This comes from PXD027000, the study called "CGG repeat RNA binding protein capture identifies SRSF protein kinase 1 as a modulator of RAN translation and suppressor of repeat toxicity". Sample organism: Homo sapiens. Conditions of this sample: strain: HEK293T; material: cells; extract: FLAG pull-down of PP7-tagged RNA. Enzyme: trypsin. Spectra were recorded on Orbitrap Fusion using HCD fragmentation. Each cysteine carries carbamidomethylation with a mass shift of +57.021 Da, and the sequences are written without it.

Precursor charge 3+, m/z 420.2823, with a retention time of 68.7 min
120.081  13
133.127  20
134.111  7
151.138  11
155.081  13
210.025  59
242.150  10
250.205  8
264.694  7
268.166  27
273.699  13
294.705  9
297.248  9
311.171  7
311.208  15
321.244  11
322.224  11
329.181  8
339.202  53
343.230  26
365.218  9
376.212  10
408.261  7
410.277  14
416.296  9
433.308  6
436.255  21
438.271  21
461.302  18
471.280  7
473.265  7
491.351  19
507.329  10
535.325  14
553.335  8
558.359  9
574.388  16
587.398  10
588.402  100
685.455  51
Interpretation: LK[Label:2H(4)]QSLPPGLAVK[Label:2H(4)]
Confidence in the match: 0.99
Modifications: a SILAC label on K2 and a SILAC label on K12 | Calculated monoisotopic mass: 1257.8260 Da | Matched intensity: 67% | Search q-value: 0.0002 | From protein: Large ribosomal subunit protein eL38 (RPL38, P63173)
Fragment matches:
| m/z | ion |
|---|---|
| 133.127 | y1-H2O |
| 134.111 | y1-NH3 |
| 151.138 | y1 |
| 242.150 | int. GLA |
| 250.205 | y2 |
| 268.166 | int. PGL |
| 294.705 | y6++ |
| 311.171 | int. QSL-H2O |
| 321.244 | y3 |
| 329.181 | int. QSL |
| 339.202 | int. PGLA |
| 343.230 | y7++ |
| 365.218 | int. LPPG |
| 433.308 | a4 |
| 436.255 | int. PPGLA |
| 438.271 | int. PGLAV |
| 461.302 | b4 |
| 491.351 | y5 |
| 535.325 | int. PPGLAV |
| 574.388 | b5 |
| 588.402 | y6 |
| 685.455 | y7 |